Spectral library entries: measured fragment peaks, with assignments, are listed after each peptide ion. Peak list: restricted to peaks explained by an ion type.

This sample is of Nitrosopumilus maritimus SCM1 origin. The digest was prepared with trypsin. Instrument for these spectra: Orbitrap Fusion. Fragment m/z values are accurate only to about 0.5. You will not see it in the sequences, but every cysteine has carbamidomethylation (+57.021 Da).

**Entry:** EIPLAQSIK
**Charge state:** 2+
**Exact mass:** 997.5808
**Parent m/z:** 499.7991
# mass/charge;Relative %;label
102.08;3;a1
129.11;12;y1-H2O
147.11;10;y1
215.21;77;a2
225.17;6;b2-H2O
243.17;16;b2
260.27;3;y2
322.25;3;b3-H2O
347.27;6;y3
378.82;100;y7²⁺
458.40;3;y4-NH3
475.29;6;y4
546.39;38;y5
547.41;12;y5 M+1
659.49;24;y6
660.50;8;y6 M+1
756.55;68;y7
757.51;40;y7 M+1
Reliability: high